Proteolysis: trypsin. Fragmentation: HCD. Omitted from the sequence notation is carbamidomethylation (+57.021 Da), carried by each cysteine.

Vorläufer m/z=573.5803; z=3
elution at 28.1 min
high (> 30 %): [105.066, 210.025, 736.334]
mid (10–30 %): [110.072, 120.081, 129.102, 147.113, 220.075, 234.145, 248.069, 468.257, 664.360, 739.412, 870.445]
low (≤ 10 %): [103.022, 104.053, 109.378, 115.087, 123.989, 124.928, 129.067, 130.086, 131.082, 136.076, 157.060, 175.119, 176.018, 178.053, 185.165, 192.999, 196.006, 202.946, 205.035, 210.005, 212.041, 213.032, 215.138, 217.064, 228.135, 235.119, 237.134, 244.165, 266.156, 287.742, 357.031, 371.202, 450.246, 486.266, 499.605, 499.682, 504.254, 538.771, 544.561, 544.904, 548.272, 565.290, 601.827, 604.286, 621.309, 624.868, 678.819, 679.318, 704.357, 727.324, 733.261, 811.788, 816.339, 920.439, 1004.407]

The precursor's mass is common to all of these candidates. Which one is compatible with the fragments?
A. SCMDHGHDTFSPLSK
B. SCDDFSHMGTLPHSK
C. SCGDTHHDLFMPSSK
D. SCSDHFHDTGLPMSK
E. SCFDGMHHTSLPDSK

B, that is, SCDDFSHMGTLPHSK. The matched b and y ions number 6 for A, 12 for B, 5 for C, 5 for D and 5 for E.

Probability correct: 0.99
Peaks accounted for: 147.11 [y(1)]; 234.15 [y(2)]; 371.20 [y(3)]; 468.26 [y(4)]; 739.41 [y(7)]; 870.45 [y(8)]; 504.25 [y(9)++]; 621.31 [y(11)++]; 678.82 [y(12)++]; 736.33 [y(13)++]; 816.34 [y(14)++]; 248.07 [b(2)]; 129.10 [y(1)-H2O]; 130.09 [y(1)-NH3]; 450.25 [y(4)-H2O]; 538.77 [y(10)-H2O++]; 727.32 [y(13)-H2O++]; 220.08 [a(2)]; 104.05 [immonium M]; 110.07 [immonium H]; 120.08 [immonium F]